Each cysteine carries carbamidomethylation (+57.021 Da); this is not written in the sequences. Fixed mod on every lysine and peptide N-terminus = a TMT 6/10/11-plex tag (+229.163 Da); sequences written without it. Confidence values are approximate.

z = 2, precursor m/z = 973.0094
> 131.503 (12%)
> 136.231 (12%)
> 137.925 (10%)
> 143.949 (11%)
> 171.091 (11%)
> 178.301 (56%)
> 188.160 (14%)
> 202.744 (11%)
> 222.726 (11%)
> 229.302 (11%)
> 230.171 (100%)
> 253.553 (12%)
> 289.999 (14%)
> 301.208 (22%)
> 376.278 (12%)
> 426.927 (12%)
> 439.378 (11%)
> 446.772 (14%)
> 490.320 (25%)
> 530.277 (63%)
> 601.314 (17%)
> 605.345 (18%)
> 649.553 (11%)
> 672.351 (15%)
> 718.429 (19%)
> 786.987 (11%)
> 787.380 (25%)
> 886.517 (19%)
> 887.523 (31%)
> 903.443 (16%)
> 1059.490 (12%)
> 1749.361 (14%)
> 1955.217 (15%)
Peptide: AGGDAADGSQPALDNK (0.99)
Calculated mass: 1943.9954 Da; Bonds covered: 10 of 15; From protein: CLIP-associating protein 2 (Clasp2, Q8BRT1); Protein positions: 978-993; Organism: Mus musculus; Measured neutral mass: 1944.004 Da
Marked peaks: cleaved tag (230.171), b1 (301.208), y1 (376.278), y2 (490.320), b4 (530.277), b5 (601.314), y3 (605.345), b6 (672.351), y4 (718.429), b7 (787.380), y6 (886.517), b10 (1059.490)

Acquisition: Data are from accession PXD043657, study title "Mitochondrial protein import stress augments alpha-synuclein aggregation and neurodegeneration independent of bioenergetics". This one is from Mus musculus. Experimental condition: material: spinal cord, Triton X-100 insoluble fraction; extract: 0.5% Triton X-100 insoluble fraction. Cleaved with trypsin. Run on Orbitrap Fusion Lumos.